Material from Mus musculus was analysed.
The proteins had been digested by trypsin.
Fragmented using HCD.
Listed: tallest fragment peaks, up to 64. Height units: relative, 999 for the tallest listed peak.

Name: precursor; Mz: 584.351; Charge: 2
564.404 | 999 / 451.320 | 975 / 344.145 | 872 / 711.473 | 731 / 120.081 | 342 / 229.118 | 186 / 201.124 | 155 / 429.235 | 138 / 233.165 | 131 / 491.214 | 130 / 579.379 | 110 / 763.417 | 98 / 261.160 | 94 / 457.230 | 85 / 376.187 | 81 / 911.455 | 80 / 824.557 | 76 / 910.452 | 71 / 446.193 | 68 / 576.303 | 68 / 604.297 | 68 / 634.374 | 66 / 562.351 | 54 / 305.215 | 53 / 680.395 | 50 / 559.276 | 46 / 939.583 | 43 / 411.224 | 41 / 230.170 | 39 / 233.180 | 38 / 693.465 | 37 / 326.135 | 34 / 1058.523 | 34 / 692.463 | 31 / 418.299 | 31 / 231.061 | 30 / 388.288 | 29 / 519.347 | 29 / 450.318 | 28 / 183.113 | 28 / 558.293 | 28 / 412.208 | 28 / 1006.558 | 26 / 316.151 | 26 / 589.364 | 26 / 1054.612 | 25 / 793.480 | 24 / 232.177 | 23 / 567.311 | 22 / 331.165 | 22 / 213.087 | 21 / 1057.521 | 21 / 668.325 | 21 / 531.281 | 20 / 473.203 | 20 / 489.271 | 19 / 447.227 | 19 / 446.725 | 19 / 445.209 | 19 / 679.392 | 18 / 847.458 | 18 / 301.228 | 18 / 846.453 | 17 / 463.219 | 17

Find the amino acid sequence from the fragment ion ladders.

The 2+ precursor at m/z 584.351 corresponds to a neutral mass of 1166.687 Da.

The y-ion series, read from the C-terminus, with a start of 19.018 (water plus a proton):
y1 451.320: +432.302 = K(+304.21)
y2 564.404: +113.084 = L/I
y3 711.473: +147.069 = F
y4 824.557: +113.084 = L/I
y5 939.583: +115.026 = D
y6 1054.612: +115.029 = D
Between the last y ion and the whole peptide (MH+): 113.08 = L/I

The b series is read from the N-terminus and starts from a proton (1.007):
b2 229.118: +228.111 = a gap that could be D + L/I, or E + V, or M + P
b3 344.145: +115.027 = D
b4 457.230: +113.085 = L/I
b5 604.297: +147.067 = F
From the end of the b ladder to the whole peptide (MH+, less water): 545.39 = a gap that could be K(+304.21) + L/I

LDDLFLK(+304.21), calculated mass 1166.687 Da, is the peptide that was matched. The ladders do not distinguish L from I.

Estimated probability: 99%
Assigned peaks: 120.081 (imm. F), 201.124 (a2), 229.118 (b2), 231.061 (internal DD), 233.165 (internal LF-CO), 261.160 (internal LF), 305.215 (tag ion), 316.151 (a3), 326.135 (b3-H2O), 344.145 (b3), 376.187 (internal DLF), 429.235 (a4), 451.320 (y1), 457.230 (b4), 489.271 (internal DLFL), 491.214 (internal DDLF), 564.404 (y2), 576.303 (a5), 604.297 (b5), 693.465 (y3-H2O), 711.473 (y3), 824.557 (y4), 939.583 (y5), 1054.612 (y6)